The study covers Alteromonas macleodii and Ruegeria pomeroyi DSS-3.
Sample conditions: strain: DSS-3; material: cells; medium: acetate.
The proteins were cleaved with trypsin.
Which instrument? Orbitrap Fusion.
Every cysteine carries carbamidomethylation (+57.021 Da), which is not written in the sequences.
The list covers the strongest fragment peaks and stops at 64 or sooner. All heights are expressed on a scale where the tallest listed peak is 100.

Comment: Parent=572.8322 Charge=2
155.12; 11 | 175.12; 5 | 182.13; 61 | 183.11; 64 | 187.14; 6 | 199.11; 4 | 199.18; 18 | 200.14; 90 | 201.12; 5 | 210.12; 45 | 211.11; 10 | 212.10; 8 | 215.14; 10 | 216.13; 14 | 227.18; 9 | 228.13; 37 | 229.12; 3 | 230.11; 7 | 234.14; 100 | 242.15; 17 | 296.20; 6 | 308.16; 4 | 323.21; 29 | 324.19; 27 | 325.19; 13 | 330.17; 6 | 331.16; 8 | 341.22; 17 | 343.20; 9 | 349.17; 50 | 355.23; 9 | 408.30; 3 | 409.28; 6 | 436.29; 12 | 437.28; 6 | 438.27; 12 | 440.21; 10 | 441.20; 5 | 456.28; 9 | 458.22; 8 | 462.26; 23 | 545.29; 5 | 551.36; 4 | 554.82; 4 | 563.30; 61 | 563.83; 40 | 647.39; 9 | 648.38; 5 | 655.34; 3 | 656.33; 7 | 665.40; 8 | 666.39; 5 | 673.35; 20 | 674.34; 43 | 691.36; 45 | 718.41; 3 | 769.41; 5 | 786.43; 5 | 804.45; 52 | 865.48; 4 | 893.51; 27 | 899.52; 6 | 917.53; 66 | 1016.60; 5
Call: QVLLQTIDSK [99%]
Chemical formula: C50H89N13O17; Intensity explained: 80%; Cleavages seen: 8 of 9; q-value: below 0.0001; Measured neutral mass: 1143.650 Da
Interpreted peaks:
int TI-CO: 187.14
int LL-CO: 199.18
a2: 200.14
int ID-CO: 201.12
b2-H2O: 210.12
b2-NH3: 211.11
int QT-H2O: 212.10
int TI: 215.14
y2-H2O: 216.13
int LL: 227.18
b2: 228.13
int ID: 229.12
int QT: 230.11
y2: 234.14
int LQ: 242.15
b3-H2O: 323.21
b3-NH3: 324.19
int LQT-H2O: 325.19
int TID: 330.17
y3-H2O: 331.16
b3: 341.22
int LQT: 343.20
y3: 349.17
int LLQ: 355.23
b4-H2O: 436.29
b4-NH3: 437.28
int LLQT: 456.28
int QTID: 458.22
y4: 462.26
y5-H2O: 545.29
y5: 563.30
precursor-H2O^2: 563.83
b6-H2O: 665.40
y6-H2O: 673.35
y6-NH3: 674.34
y6: 691.36
y7-H2O: 786.43
y7: 804.45
b8-H2O: 893.51
y8-H2O: 899.52
y8: 917.53
y9: 1016.60